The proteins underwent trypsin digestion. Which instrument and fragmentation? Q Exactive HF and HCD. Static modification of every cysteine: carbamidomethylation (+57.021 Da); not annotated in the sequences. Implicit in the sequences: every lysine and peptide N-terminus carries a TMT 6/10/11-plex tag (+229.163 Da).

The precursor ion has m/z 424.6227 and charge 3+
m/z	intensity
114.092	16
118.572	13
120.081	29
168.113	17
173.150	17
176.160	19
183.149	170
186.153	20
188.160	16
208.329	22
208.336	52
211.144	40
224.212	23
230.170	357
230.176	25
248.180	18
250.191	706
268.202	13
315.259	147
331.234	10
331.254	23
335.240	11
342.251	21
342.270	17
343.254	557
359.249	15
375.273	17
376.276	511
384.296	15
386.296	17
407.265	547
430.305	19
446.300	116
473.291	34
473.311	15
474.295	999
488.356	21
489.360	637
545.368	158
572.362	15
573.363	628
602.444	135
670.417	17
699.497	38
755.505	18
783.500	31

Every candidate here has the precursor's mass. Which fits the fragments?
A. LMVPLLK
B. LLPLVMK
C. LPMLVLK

Chosen: A (LMVPLLK). The counts of b and y ions that match are 9 for A, 2 for B and 4 for C.

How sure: 0.99
What each peak is:
183.149  internal PL-CO
211.144  internal PL
230.170  intact tag
315.259  a1
343.254  b1
359.249  y1-NH3
376.276  y1
446.300  a2
474.295  b2
489.360  y2
545.368  a3
573.363  b3
602.444  y3
670.417  b4
699.497  y4
755.505  a5
783.500  b5